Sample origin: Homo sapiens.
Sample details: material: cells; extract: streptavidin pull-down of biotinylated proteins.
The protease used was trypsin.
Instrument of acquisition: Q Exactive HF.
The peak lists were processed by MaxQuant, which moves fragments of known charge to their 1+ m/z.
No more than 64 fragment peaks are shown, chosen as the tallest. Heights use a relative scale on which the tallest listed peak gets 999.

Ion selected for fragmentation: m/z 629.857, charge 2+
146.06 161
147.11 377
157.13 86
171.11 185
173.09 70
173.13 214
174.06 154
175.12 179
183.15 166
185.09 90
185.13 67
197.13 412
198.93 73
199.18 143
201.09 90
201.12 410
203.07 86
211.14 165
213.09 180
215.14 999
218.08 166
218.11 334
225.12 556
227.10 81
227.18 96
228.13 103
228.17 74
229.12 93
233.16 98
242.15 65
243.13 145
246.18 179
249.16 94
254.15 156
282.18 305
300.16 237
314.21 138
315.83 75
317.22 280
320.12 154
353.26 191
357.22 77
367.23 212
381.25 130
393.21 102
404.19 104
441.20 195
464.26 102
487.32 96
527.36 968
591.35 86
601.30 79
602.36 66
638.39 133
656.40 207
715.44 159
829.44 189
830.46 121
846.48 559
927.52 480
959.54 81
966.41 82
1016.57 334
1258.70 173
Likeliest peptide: ELGIW[Trp->Kynurenin]EPLAVK
Chance of being right: 90%
Alternatives: none in contention
Mods: oxidation to kynurenine on W5
Theoretical neutral mass: 1257.6969 Da
Bond coverage: 8 of 10
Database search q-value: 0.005
From protein: T-complex protein 1 subunit gamma (CCT3, P49368)
Location: 492-502
Order not shown by the fragments: E1-L2, P7-L8
Peak labels: 147.11 -> y1; 157.13 -> LA-28 internal; 171.11 -> LG internal; 183.15 -> PL-28 internal; 185.13 -> LA internal; 211.14 -> PL internal; 215.14 -> a2; 225.12 -> b2-18; 227.10 -> EP internal; 228.17 -> y2-18; 243.13 -> b2; 246.18 -> y2; 282.18 -> PLA internal; 300.16 -> b3; 317.22 -> y3; 320.12 -> W[Trp->Kynurenin]E internal; 381.25 -> PLAV internal; 527.36 -> y5; 638.39 -> y6-18; 656.40 -> y6; 829.44 -> y7-17; 846.48 -> y7; 959.54 -> y8; 1016.57 -> y9; 1258.70 -> p